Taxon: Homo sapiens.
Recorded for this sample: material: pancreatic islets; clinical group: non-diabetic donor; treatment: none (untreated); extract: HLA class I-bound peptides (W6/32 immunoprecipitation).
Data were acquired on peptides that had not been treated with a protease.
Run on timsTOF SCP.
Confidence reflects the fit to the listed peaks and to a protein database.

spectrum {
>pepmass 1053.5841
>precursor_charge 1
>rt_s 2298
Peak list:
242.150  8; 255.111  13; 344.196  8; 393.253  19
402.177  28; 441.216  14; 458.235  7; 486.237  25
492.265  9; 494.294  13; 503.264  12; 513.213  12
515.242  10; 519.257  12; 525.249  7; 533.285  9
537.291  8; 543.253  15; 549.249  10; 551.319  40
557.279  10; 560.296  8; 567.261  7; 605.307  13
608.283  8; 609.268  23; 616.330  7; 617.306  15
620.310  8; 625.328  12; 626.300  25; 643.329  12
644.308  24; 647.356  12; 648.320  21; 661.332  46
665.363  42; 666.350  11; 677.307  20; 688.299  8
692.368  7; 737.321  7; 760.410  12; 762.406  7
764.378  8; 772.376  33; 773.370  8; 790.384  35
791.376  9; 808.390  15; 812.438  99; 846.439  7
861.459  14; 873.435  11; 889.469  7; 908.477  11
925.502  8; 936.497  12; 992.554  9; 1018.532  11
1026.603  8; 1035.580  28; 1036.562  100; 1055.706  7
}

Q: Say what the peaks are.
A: 1036.562 is prec-NH3; 812.438 is y7; 661.332 is b6; 665.363 is y6; 551.319 is y5; 790.384 is b7-H2O; 1035.580 is prec-H2O; 486.237 is b4-NH3; 644.308 is b6-NH3; 648.320 is y6-NH3; 393.253 is y3; 808.390 is b7; 543.253 is b5-NH3; 494.294 is y4; 503.264 is b4; 643.329 is b6-H2O; 647.356 is y6-H2O; 908.477 is y8-NH3; 791.376 is b7-NH3; 925.502 is y8; 560.296 is b5; 242.150 is b2; 889.469 is b8-H2O

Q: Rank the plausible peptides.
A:
1. QIFNGTFVK (very high, 99%)

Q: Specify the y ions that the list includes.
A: y3, y4, y5, y6, y7 and y8.

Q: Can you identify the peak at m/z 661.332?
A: The identity of the m/z 661.332 peak is b6: the first 6 residues (QIFNGT), charge 1+.